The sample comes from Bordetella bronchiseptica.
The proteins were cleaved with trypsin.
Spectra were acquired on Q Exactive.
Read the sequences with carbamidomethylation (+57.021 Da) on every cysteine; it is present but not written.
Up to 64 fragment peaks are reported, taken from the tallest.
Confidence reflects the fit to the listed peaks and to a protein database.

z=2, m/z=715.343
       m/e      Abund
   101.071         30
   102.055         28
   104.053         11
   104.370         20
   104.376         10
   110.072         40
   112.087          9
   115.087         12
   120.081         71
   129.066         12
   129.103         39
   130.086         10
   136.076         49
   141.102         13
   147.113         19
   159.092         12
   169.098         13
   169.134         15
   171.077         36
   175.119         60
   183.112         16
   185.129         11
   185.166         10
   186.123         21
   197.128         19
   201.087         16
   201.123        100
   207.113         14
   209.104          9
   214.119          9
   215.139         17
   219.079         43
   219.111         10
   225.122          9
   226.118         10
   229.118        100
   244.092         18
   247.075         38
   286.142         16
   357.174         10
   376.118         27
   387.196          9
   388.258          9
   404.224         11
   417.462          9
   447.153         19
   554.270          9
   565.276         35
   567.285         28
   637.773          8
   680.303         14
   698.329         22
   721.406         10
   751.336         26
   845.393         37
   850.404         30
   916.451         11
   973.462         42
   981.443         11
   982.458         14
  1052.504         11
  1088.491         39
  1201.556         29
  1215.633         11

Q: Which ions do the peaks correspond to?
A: y_1 at 175.119; y_3 at 404.224; y_4 at 567.285; y_5 at 698.329; y_6 at 845.393; y_7 at 916.451; y_8 at 973.462; y_9 at 1088.491; y_10 at 1201.556; b_2 at 229.118; y_3-NH3 at 387.196; a_2 at 201.123; GA internal at 129.066; AF internal at 219.111; DGA internal at 244.092; LDGA internal at 357.174; immonium Q at 101.071; immonium E at 102.055; immonium M at 104.053; immonium R-NH3 at 112.087; immonium F at 120.081; immonium Y at 136.076

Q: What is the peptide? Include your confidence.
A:
#1 VELDGAFMYTQR	99%
Looks chimeric with: DMEAMVADGGFER, charge 2, m/z 714.30; its peaks: b_2 at 247.075; b_3 at 376.118; b_4 at 447.153; y_5 at 565.276; y_6 at 680.303; y_7 at 751.336; y_8 at 850.404; y_9 at 981.443